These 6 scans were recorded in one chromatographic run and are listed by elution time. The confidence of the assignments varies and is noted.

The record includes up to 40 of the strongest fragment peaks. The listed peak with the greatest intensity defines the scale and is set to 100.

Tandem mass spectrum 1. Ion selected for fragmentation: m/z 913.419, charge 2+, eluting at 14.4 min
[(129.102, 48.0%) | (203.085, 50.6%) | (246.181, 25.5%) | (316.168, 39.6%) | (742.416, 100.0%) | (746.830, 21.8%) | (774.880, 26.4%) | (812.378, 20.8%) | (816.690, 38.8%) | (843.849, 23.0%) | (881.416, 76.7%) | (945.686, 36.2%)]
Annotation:
129.10	y1-18
203.09	b2
246.18	y2
316.17	b3
746.83	y14-18^2+
812.38	y15^2+
881.42	p-64^2+
Best hit: MALEGKDDNEM(+15.99)GTTAVK
Match confidence: possible
Observed mass: 1824.823 Da

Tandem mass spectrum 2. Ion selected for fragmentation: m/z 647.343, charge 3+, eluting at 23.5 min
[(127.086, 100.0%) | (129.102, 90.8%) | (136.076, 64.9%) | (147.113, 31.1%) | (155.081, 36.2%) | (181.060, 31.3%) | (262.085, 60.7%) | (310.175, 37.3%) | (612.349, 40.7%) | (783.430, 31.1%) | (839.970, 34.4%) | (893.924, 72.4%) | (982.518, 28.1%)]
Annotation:
129.10	y1-18
136.08	immonium Y
147.11	y1
262.09	b2
612.35	y11^2+
783.43	y14^2+
839.97	y15^2+
982.52	y9
Best hit: NM(+15.99)IQVDLKGTTLQYATK
Match confidence: probable
Modifications: oxidation on M2
Backbone bonds with an ion: 5 of 16
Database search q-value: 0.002
Observed mass: 1939.007 Da
Order not shown by the fragments: N1-M2, Q4-D6, L7-K8, G9-T16

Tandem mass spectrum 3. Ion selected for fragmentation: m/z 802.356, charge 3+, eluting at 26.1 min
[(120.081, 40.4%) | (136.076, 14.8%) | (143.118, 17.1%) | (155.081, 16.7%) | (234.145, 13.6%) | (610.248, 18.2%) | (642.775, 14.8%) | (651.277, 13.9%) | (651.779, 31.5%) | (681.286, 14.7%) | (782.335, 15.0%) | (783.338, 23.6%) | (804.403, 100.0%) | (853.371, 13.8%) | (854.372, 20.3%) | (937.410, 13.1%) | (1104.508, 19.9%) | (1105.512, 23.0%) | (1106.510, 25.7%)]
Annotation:
120.08	immonium F
143.12	a2
155.08	PG internal
234.15	y2
610.25	y5
651.28	y12^2+
681.29	y6
782.34	y7
853.37	y8
1104.51	b11
1105.51	b11 M+1
1106.51	b11 M+2
Best hit: GLGATGHFTFDPGFM(+15.99)ATASC(+57.02)ESK
Match confidence: probable
Modifications: oxidation on M15 and carbamidomethylation on C20
Backbone bonds with an ion: 6 of 22
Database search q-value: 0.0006
Observed mass: 2404.046 Da
Order not shown by the fragments: G1-D11, P12-M15, S19-E21, S22-K23

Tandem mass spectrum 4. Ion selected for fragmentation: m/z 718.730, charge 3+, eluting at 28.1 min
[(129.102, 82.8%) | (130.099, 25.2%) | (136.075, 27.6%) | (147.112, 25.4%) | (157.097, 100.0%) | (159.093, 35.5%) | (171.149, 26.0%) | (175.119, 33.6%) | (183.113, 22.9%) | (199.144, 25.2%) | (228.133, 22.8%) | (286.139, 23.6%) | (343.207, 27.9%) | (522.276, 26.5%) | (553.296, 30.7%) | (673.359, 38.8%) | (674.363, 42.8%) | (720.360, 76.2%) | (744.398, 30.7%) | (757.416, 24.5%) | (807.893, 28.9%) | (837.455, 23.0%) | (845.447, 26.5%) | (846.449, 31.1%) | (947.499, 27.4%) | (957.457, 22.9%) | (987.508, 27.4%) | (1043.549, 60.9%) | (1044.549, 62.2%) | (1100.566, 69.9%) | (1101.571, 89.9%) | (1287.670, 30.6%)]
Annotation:
129.10	a2
157.10	b2
171.15	VV-28 internal
175.12	y1
199.14	VV internal
228.13	b3
522.28	y9^2+
553.30	b6-18
673.36	y5
744.40	y6
845.45	y7
1043.55	y9
1044.55	y9 M+1
1100.57	y10
1101.57	y10 M+1
Best hit: GVATEIVVVSVGPTTAQEQLR
Match confidence: probable
Modifications: none
Backbone bonds with an ion: 8 of 20
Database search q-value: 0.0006
Observed mass: 2153.168 Da
Order not shown by the fragments: G1-V2, T4-V11, P13-T14, Q17-L20

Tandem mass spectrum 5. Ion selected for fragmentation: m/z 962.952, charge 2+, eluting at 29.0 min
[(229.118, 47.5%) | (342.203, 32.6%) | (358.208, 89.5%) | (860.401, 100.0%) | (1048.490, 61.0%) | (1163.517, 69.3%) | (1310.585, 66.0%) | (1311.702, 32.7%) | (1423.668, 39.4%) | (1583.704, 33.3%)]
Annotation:
229.12	b2
342.20	b3
1048.49	y9
1163.52	y10
1310.59	y11
1423.67	y12
1583.70	y13
Best hit: VELC(+57.02)LFDSTGEQEIER
Match confidence: possible
Not ruled out: VELC(+57.02)LFDSTGEQELER (possible)
Leucine and isoleucine cannot be told apart here.
Observed mass: 1923.889 Da

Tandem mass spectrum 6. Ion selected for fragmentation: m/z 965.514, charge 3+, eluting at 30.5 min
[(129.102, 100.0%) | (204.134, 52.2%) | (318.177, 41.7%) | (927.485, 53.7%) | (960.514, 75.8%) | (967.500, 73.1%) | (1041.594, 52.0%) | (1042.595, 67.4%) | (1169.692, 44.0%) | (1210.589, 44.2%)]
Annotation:
129.10	y1-18
204.13	y2
318.18	y3
927.49	b8
1041.59	y10
1042.60	y10 M+1
1169.69	y11
Best hit: RVNLDDITPEEVASWKPGETILLNGK
Match confidence: possible
Observed mass: 2893.520 Da

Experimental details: Sample conditions: material: biological traces on historical clothing; extract: SDS-PAGE single band, trypsin digest. Proteins were cut into peptides with trypsin. What were the spectra measured on? Orbitrap Astral.